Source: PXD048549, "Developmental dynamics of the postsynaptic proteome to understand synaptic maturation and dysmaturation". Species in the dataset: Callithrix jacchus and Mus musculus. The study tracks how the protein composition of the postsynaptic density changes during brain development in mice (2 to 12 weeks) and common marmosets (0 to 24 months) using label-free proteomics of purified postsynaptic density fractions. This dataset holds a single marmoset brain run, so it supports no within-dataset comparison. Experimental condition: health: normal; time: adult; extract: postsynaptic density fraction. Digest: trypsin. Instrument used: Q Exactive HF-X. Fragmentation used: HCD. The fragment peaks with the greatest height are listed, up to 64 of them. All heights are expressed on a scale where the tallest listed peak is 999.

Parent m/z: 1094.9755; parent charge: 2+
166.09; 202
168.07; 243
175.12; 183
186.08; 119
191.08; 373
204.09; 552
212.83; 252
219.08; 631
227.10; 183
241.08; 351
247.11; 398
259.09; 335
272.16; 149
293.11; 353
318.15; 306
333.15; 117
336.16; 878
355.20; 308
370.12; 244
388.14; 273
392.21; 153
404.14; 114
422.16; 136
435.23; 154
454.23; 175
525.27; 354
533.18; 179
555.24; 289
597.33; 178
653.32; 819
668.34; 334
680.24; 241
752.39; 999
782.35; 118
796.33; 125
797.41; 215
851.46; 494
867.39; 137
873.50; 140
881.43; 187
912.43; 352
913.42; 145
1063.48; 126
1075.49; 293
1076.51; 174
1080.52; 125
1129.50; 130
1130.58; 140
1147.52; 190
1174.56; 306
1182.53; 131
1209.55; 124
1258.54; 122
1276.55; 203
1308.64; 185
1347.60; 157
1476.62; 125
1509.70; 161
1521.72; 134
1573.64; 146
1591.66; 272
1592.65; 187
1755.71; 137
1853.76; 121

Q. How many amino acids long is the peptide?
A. Number of residues: 18.

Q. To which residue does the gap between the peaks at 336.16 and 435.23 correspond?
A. The gap equals 99.07 and corresponds to valine (V), which has a residue mass of 99.07.

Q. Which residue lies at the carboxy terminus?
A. V, valine.

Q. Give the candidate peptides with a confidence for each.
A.
#1 EEEYEPEKIEAEDYVM(ox)AV: secure

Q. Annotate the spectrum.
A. 241.08 b2-H2O, 259.09 b2, 272.16 y3-CH4SO, 318.15 y3-H2O, 336.16 y3, 355.20 PEK internal, 370.12 b3-H2O, 388.14 b3, 404.14 EEY-H2O internal, 422.16 EEY internal, 435.23 y4, 533.18 b4-H2O, 680.24 b5, 796.33 b13²⁺, 1129.50 b9-H2O, 1147.52 b9, 1258.54 b10-H2O, 1276.55 b10, 1347.60 b11, 1476.62 b12, 1509.70 y13, 1573.64 b13-H2O, 1591.66 b13

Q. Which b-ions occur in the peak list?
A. b2, b3, b5, b9, b10, b11, b12 and b13.

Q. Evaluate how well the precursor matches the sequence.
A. Computed m/z 1094.9776, giving -1.9 ppm error.

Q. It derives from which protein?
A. Microtubule associated protein 1B (MAP1B, F6RH40, Callithrix jacchus), residues 903 to 920.